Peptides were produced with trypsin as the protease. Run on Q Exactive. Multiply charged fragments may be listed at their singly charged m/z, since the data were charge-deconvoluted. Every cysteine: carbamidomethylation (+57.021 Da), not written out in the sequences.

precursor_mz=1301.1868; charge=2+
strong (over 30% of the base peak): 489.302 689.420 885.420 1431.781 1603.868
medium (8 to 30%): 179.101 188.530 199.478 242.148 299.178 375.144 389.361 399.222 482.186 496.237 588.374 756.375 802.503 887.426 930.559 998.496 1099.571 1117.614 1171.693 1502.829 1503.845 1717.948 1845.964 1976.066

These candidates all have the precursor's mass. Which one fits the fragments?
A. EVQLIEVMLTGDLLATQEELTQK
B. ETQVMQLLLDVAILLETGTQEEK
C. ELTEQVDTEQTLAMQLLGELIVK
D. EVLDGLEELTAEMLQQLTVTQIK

D
Looking at matched b and y ions, we get 1 for A, 0 for B, 0 for C and 14 for D.

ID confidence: very strong
Fragment matches: y4 (489.302), y5 +V (588.374), y6 +T (689.420), y7 +L (802.503), y8 +Q (930.559), y10 +LQ (1171.693), y12 +EM (1431.781), y13 +A (1502.829), y14 +T (1603.868), y16 +EL (1845.964), b7 (756.375), b8 +E (885.420), b9 +L (998.496), b10 +T (1099.571), b5-H2O (496.237), int(LQ) (242.148), int(LDGL) (399.222), y13 13C (1503.845)